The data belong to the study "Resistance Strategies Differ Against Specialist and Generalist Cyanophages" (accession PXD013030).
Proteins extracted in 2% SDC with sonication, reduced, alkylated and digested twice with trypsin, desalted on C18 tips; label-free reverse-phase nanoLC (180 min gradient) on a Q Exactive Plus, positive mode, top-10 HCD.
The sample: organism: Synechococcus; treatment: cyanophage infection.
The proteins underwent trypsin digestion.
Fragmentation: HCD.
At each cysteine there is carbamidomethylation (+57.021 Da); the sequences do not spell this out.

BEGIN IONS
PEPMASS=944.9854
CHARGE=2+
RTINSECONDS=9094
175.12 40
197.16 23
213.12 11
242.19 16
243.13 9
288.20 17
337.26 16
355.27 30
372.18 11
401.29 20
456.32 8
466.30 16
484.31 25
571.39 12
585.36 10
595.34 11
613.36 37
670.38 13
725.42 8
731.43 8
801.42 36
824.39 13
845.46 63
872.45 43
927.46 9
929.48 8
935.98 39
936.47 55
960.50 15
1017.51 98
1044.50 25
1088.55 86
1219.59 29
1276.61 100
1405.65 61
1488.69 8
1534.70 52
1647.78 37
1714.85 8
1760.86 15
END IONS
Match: KLLEEGMAGDNCGLLLR - 99%
Formula: C79H137N23O26S2; Calculated monoisotopic mass: 1887.9547 Da; Precursor mass error: +0.8 ppm; Matched intensity: 96%; Cleavages seen: 15 of 16; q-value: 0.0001; Neutral mass: 1887.956 Da; Order not shown by the fragments: G13-L14
Explained peaks:
175.12,y1 +R
288.20,y2 +L
401.29,y3 +L
571.39,y5 +GL
731.43,y6 +C
845.46,y7 +N
960.50,y8 +D
1017.51,y9 +G
1088.55,y10 +A
1219.59,y11 +M
1276.61,y12 +G
1405.65,y13 +E
1534.70,y14 +E
1647.78,y15 +L
824.39,y15 2+
1760.86,y16 +L
242.19,b2 +KL
355.27,b3 +L
484.31,b4 +E
613.36,b5 +E
670.38,b6 +G
801.42,b7 +M
872.45,b8 +A
929.48,b9 +G
1044.50,b10 +D
1488.69,b14
1714.85,b16 +LL
337.26,b3-H2O
466.30,b4-H2O
595.34,b5-H2O
456.32,a4
585.36,a5
935.98,parent-H2O 2+
936.47,parent-NH3 2+
243.13,int. LE
372.18,int. LEE